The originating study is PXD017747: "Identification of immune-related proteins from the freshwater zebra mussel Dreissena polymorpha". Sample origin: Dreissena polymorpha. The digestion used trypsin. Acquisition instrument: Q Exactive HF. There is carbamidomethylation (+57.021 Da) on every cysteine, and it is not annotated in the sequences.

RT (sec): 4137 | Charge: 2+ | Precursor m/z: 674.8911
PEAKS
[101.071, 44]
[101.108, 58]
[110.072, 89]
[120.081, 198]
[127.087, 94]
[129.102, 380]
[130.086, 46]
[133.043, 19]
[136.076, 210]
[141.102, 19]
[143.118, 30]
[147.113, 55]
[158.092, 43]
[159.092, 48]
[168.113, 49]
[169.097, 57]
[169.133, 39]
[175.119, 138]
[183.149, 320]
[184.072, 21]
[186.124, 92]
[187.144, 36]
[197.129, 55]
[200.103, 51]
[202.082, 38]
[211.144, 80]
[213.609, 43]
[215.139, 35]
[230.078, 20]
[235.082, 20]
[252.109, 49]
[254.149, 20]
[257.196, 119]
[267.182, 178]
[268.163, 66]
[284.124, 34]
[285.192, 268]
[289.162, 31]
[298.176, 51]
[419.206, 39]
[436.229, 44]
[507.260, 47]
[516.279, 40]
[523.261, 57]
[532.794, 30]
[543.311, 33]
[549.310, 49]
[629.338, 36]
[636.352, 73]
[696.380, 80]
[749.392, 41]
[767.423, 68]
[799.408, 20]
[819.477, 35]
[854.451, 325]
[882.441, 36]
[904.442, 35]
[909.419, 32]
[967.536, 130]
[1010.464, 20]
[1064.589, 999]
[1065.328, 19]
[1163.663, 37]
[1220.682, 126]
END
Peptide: KGVPISAFIFGGR (confidence 0.99)
PTMs: none
Chemical formula: C64H101N17O15
Cleavages seen: 11 of 12
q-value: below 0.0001
Source protein: phosphoenolpyruvate carboxykinase (GTP) (DPMN_174514, A0A9D4E6I1)
Protein positions: 445-457
Measured neutral mass: 1347.768 Da
Order not shown by the fragments: none
Fragment matches: 101.11 (a1) | 120.08 (immonium F) | 158.09 (y1-NH3) | 168.11 (b2-H2O) | 169.10 (b2-NH3) | 169.13 (int. VP-CO) | 175.12 (y1) | 183.15 (int. PI-CO) | 186.12 (b2) | 197.13 (int. VP) | 211.14 (int. PI) | 254.15 (int. GVP) | 257.20 (a3) | 267.18 (b3-H2O) | 268.16 (b3-NH3) | 285.19 (b3) | 289.16 (y3) | 298.18 (int. PIS) | 419.21 (y4-NH3) | 436.23 (y4) | 516.28 (int. PISAF) | 532.79 (y10++) | 549.31 (y5) | 696.38 (y6) | 767.42 (y7) | 854.45 (y8) | 967.54 (y9) | 1064.59 (y10) | 1163.66 (y11) | 1220.68 (y12)